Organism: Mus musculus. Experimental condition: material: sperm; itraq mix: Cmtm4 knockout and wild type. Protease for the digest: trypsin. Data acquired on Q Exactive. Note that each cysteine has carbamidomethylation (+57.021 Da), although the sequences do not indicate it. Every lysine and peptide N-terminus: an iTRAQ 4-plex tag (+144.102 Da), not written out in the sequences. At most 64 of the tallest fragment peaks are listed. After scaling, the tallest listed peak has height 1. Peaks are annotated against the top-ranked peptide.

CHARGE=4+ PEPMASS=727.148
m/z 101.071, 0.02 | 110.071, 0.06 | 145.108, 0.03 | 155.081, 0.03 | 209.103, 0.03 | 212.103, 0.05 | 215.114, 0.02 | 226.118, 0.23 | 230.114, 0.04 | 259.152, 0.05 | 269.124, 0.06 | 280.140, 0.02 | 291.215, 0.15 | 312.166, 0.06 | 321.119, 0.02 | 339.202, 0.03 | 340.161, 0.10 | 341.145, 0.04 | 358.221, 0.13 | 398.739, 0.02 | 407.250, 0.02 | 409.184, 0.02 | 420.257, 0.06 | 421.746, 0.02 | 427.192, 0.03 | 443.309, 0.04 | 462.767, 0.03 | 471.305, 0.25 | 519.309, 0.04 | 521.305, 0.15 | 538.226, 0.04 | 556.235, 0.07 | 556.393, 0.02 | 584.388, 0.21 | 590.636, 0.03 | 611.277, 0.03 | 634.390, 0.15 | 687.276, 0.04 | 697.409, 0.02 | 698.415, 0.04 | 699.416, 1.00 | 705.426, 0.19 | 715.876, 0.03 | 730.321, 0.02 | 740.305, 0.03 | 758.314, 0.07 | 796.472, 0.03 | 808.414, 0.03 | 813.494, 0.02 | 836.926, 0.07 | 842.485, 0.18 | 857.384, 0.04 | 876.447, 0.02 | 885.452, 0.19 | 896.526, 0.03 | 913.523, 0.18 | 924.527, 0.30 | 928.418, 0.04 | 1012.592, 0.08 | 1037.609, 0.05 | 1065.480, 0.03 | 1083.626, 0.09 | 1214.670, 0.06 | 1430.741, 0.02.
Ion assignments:
m/z 291.215: y1 +K
m/z 420.257: y2 +E
m/z 521.305: y3 +T
m/z 634.390: y4 +L
m/z 705.426: y5 +A
m/z 842.485: y6 +H
m/z 421.746: y6^2
m/z 913.523: y7 +A
m/z 1012.592: y8 +V
m/z 1083.626: y9 +A
m/z 1214.670: y10 +M
m/z 1430.741: y12 +SE
m/z 715.876: y12^2
m/z 808.414: y15^2 +GGA
m/z 836.926: y16^2 +G
m/z 885.452: y17^2 +P
m/z 590.636: y17^3
m/z 259.152: b1 +N
m/z 358.221: b2 +V
m/z 471.305: b3 +L
m/z 584.388: b4 +L
m/z 699.416: b5 +D
m/z 796.472: b6 +P
m/z 924.527: b7 +Q
m/z 1037.609: b8 +L
m/z 876.447: y17-18^2
m/z 443.309: a3
m/z 556.393: a4
m/z 896.526: a7
m/z 155.081: internal-PG
m/z 209.103: internal-AH
m/z 212.103: internal-PGG
m/z 226.118: internal-PQ
m/z 269.124: internal-PGGG
m/z 280.140: internal-AHA
m/z 339.202: internal-PQL
m/z 340.161: internal-PGGGA
m/z 341.145: internal-DPQ
m/z 427.192: internal-PGGGAS
m/z 101.071: immonium Q
m/z 110.071: immonium H
m/z 145.108: tag ion
Call: NVLLDPQLVPGGGASEMAVAHALTEK - 99%
Modified residues: only the fixed ones | Bond coverage: 22 of 25 | Protein: T-complex protein 1 subunit gamma (Cct3, P80318) | Species: Mus musculus | Neutral mass: 2904.563 Da | Order taken from the database: G12-A14, S15-E16